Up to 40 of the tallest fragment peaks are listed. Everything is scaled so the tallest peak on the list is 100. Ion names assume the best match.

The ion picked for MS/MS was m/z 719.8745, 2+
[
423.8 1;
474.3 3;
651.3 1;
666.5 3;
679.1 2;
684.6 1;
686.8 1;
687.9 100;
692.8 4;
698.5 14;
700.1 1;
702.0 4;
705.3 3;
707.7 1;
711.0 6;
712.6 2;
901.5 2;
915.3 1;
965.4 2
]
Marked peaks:
- y8, 965.4
- precursor-H2O(2+), 711.0
ID: [TMT6plex]-EDNTLIM[Oxidation]TTR - 0.60; alternatively another sequence or form - 0.40
Observed mass: 1437.734 Da

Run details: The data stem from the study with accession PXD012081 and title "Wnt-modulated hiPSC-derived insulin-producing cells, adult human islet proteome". Material from Homo sapiens was analysed. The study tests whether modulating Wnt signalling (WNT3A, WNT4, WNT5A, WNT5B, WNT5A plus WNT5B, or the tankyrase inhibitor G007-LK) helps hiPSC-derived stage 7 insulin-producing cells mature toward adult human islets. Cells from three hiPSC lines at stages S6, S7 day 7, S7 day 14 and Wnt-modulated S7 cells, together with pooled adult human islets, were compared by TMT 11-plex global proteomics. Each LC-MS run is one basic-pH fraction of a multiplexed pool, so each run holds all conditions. Sample conditions: run type: fraction series; material: hiPSC-derived pancreatic endocrine cells and adult pancreatic islets (mixed in TMT pool); extract: basic pH reversed-phase peptide fraction. Digestion of the proteins employed trypsin. Spectra were recorded on Orbitrap Fusion using CID fragmentation. Low-resolution MS/MS; allow 0.5 m/z on fragment masses.